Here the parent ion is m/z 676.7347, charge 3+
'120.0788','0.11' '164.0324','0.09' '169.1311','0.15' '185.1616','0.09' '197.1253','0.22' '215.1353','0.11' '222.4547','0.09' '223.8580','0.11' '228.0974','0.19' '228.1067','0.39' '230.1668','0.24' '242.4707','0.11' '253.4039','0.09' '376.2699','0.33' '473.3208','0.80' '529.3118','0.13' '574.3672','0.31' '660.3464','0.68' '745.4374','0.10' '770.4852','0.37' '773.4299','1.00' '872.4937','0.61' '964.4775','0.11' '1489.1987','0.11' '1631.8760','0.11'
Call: [+229.1629]-GLEMLVLTATPVTPK[+229.1629]
Reliability: 99%
Other candidates: none found
Monoisotopic mass: 2027.2106 Da
Cleavages seen: 8 of 14
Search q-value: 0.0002
Peak assignments:
'120.0788','0.11'(?) '164.0324','0.09'(?) '169.1311','0.15'(internal-PV-CO) '185.1616','0.09'(?) '197.1253','0.22'(internal-PV) '215.1353','0.11'(internal-LT) '222.4547','0.09'(?) '223.8580','0.11'(?) '228.0974','0.19'(?) '228.1067','0.39'(?) '230.1668','0.24'(intact tag) '242.4707','0.11'(?) '253.4039','0.09'(?) '376.2699','0.33'(y1) '473.3208','0.80'(y2) '529.3118','0.13'(b3) '574.3672','0.31'(y3) '660.3464','0.68'(b4) '745.4374','0.10'(a5) '770.4852','0.37'(y5) '773.4299','1.00'(b5) '872.4937','0.61'(b6) '964.4775','0.11'(?) '1489.1987','0.11'(?) '1631.8760','0.11'(?)

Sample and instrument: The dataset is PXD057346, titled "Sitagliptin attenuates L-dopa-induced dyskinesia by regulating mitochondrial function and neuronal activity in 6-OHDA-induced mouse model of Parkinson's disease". Sampled organism(s): Mus musculus. Sample details: run type: fraction series; material: striatum; mixed conditions: vehicle + L-dopa and sitagliptin + L-dopa; fraction: fraction 03. Protease: trypsin. Acquisition details: instrument Orbitrap Exploris 240, fragmentation HCD.